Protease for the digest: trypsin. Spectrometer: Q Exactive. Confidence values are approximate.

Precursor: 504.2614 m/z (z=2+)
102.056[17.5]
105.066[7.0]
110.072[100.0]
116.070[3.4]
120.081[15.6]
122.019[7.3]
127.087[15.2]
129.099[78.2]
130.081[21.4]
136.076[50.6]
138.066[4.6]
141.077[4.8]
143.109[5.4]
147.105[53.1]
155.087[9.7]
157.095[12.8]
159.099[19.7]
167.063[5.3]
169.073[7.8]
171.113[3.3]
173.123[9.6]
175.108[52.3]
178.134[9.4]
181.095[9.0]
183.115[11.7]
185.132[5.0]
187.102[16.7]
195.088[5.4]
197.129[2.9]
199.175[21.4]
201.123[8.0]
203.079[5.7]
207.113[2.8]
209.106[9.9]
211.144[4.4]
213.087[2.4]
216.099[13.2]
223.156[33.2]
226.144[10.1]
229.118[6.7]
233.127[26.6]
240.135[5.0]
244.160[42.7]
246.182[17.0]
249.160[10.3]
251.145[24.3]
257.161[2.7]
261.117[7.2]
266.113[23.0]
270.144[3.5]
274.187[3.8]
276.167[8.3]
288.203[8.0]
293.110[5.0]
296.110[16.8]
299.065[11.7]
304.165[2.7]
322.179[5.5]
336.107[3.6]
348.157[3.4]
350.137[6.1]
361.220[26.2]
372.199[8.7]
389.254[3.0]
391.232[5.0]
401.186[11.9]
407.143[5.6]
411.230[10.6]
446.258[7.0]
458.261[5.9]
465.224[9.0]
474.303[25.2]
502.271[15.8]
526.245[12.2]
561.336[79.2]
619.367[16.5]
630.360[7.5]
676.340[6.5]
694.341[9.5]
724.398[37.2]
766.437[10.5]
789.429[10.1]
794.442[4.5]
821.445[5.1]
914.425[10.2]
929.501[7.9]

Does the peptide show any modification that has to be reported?
No, none.

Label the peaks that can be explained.
- 274.187: y2
- 361.220: y3
- 474.303: y4
- 561.336: y5
- 724.398: y6
- 821.445: y7
- 411.230: y7²⁺
- 257.161: y2-NH3
- 266.113: b3-H2O
- 102.056: a1
- 348.157: int PYS
- 136.076: Y immonium

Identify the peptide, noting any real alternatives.
EGPYSISVR (0.99)

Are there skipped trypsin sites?
No missed cleavages.

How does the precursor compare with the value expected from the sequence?
The expected m/z is 504.2615, making the error -0.1 ppm.

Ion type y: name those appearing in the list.
y2, y3, y4, y5, y6 and y7.